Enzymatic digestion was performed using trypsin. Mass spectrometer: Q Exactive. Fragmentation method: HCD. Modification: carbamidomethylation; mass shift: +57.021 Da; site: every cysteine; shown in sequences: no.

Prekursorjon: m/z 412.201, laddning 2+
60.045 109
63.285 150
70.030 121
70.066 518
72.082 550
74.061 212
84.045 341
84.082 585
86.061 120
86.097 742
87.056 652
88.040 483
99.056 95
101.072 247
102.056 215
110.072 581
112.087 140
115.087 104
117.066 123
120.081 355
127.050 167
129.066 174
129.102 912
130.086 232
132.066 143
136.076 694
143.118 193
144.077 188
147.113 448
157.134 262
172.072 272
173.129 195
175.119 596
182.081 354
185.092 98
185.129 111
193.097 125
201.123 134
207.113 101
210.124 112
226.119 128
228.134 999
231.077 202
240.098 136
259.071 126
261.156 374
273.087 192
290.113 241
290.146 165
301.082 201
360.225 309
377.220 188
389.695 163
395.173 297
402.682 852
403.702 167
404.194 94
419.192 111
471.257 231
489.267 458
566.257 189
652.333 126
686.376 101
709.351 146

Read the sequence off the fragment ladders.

Precursor neutral mass is 822.387 Da (m/z 412.201, charge state 2+).

The y series is read from the C-terminus and starts from water plus a proton (19.018):
y1 147.113: +128.095 = K
y2 261.156: +114.043 = N
y3 360.225: +99.069 = V
y4 489.267: +129.042 = E
y5 652.333: +163.066 = Y
y6 709.351: +57.018 = G
Whole peptide (MH+) minus the last y ion: 114.04 = N

NGYEVNK is the matched peptide, and its calculated mass is 822.387 Da.

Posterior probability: 0.99
Fragment matches:
- y1, 147.113
- y2, 261.156
- y3, 360.225
- y4, 489.267
- y5, 652.333
- y6, 709.351
- b2, 172.072
- y1-H2O, 129.102
- y1-NH3, 130.086
- y4-H2O, 471.257
- a1, 87.056
- a2, 144.077
- immonium V, 72.082
- immonium E-H2O, 84.045
- immonium K-NH3, 84.082
- immonium E, 102.056
- immonium Y, 136.076